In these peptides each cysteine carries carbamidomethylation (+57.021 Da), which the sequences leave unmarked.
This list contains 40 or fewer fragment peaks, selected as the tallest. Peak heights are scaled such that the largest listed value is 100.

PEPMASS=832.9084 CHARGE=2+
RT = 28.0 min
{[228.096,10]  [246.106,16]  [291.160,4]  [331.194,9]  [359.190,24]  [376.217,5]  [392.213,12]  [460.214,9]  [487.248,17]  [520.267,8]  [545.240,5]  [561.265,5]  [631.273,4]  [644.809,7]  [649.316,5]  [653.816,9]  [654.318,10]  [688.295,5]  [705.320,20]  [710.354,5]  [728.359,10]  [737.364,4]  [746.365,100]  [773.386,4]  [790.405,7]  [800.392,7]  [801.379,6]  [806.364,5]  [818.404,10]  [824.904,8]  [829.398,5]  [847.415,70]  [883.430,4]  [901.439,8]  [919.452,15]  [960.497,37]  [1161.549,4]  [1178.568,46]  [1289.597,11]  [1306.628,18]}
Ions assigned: 392.213 y4; 520.267 y5 +Q; 649.316 y6 +E; 746.365 y7 +P; 847.415 y8 +T; 960.497 y9 +L; 1178.568 y10 +W[+31.9898]; 1306.628 y11 +Q; 653.816 y11^2+; 710.354 y12^2+ +L; 246.106 b3 +SSA; 359.190 b4 +L; 487.248 b5 +Q; 705.320 b6 +W[+31.9898]; 818.404 b7 +L; 919.452 b8 +T; 728.359 y7-H2O; 829.398 y8-H2O; 1161.549 y10-NH3; 1289.597 y11-NH3; 644.809 y11-H2O^2+; 737.364 y13-NH3^2+; 228.096 b3-H2O; 688.295 b6-NH3; 800.392 b7-H2O; 801.379 b7-NH3; 901.439 b8-H2O; 790.405 a7; 561.265 int(QW[+31.9898]LT); 654.318 y11^2+ isotope
Best match: SSALQW[+31.9898]LTPEQTSGK
Reliability: 90%
Molecular formula: C71H113N19O27
Monoisotopic mass: 1663.8053 Da
Mass error: -1.9 ppm
Share of listed intensity explained: 90%
Protein match: Leukotriene A-4 hydrolase (Lta4h, P24527)
Location: 113-127
Protein's organism: Mus musculus

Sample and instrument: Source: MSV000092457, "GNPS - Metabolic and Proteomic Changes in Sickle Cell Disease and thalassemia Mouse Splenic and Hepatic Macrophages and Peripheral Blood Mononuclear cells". Species of origin: Mus musculus. Peptides were produced with trypsin as the protease. MS used: timsTOF Pro 2.